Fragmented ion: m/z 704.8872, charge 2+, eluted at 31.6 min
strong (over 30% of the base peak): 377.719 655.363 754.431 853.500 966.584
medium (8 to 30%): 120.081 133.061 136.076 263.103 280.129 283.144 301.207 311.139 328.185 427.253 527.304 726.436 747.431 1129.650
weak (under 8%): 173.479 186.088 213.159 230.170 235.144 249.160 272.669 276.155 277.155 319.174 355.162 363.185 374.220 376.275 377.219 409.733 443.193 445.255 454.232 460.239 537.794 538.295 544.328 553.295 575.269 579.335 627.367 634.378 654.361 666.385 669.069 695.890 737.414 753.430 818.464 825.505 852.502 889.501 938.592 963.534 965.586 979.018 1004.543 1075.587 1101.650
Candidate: [TMT6plex]-APEQVVLYFN
Certainty: 99%
Intensity explained: 72%; Cleavages seen: 8 of 9; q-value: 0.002; Protein: Flagellar associated protein (CHLRE_02g081050v5, A0A2K3E0J7); Neutral mass: 1407.760 Da
Peak identities: 120.081 Imm-F, 133.061 y1, 136.076 Imm-Y, 213.159 int. VL, 230.170 tag ion, 249.160 int. LY-CO, 263.103 y2-NH3, 277.155 int. LY, 280.129 y2, 283.144 int. YF-CO, 301.207 b1, 311.139 int. YF, 355.162 int. PEQ, 443.193 y3, 454.232 int. PEQV, 527.304 b3, 553.295 int. PEQVV, 627.367 a4, 655.363 b4, 666.385 int. PEQVVL, 695.890 prec-H2O^2, 726.436 a5, 754.431 b5, 825.505 a6, 853.500 b6, 938.592 a7, 966.584 b7, 1101.650 a8, 1129.650 b8

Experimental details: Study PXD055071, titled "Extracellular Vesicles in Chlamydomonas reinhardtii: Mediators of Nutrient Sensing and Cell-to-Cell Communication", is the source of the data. Taxon: Chlamydomonas reinhardtii. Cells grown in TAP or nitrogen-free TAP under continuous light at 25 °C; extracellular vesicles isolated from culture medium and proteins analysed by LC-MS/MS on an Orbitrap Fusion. Recorded for this sample: material: extracellular vesicles from culture medium. Proteins were cut into peptides with trypsin. Fragmentation was carried out by HCD, with Orbitrap Fusion as the instrument.